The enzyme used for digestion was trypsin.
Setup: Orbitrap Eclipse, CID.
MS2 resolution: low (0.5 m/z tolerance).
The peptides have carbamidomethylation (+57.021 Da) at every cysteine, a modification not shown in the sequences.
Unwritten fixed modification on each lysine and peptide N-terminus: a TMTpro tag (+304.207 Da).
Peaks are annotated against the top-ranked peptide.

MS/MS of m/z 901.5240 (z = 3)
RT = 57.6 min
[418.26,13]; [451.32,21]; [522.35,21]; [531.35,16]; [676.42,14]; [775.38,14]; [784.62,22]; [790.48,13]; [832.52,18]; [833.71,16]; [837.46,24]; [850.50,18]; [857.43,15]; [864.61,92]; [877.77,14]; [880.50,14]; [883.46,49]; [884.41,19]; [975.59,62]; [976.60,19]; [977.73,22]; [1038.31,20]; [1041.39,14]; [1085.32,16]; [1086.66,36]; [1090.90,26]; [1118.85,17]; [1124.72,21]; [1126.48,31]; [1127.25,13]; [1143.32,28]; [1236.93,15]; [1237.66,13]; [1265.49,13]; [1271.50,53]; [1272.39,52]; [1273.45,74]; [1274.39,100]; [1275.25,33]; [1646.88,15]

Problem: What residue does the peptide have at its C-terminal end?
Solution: The residue is lysine (K).

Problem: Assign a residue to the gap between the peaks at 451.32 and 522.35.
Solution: Taking the difference yields 71.03, in agreement with alanine (A), residue mass 71.04.

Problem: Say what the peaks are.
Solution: 864.61 [b(10)++], 975.59 [y(6)], 1086.66 [y(14)++], 1126.48 [b(15)++], 1143.32 [y(15)++], 1090.90 [b(14)++], 977.73 [b(12)++], 784.62 [y(8)++], 522.35 [y(2)], 451.32 [y(1)], 976.60 [y(6) isotope], 531.35 [b(2)], 1041.39 [b(13)++], 877.77 [y(10)++], 418.26 [b(1)]

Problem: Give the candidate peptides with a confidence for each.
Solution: LISETTSVCKPEQVAK
Estimated confidence: 0.99

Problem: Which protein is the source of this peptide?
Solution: 3-ketodihydrosphingosine reductase (KDSR, Q06136), residues 237 to 252.